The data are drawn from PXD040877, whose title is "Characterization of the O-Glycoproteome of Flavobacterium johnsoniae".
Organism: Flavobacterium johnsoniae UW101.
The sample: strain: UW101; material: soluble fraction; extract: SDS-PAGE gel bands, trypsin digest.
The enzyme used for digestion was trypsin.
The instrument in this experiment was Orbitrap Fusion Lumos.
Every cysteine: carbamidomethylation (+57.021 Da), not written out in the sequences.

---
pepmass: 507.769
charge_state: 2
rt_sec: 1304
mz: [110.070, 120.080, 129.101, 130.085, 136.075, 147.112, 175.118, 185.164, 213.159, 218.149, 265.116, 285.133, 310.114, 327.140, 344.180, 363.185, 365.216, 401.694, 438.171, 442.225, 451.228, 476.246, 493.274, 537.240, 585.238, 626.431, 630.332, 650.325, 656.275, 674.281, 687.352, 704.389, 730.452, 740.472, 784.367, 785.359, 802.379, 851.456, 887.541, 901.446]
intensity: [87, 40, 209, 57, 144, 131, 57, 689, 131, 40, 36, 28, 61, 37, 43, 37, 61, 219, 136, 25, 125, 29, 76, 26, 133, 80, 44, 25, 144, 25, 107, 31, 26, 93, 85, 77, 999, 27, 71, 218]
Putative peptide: IVN[Deamidated]GHQFAK
ID confidence: 0.99
Intensity explained: 77%
Backbone bonds with an ion: 8 of 8
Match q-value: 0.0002
Protein: Uncharacterized protein (Fjoh_2897, A5FFV3)
Residues: 74-82
Stretches of unproven order: none
Annotation:
- 147.11: y1
- 218.15: y2
- 365.22: y3
- 493.27: y4
- 630.33: y5
- 687.35: y6
- 344.18: y6²⁺
- 802.38: y7
- 401.69: y7²⁺
- 901.45: y8
- 451.23: y8²⁺
- 213.16: b2
- 650.33: b6
- 129.10: y1-H2O
- 130.09: y1-NH3
- 476.25: y4-NH3
- 785.36: y7-NH3
- 185.16: a2
- 310.11: int N[Deamidated]GH
- 438.17: int N[Deamidated]GHQ
- 110.07: immonium H
- 120.08: immonium F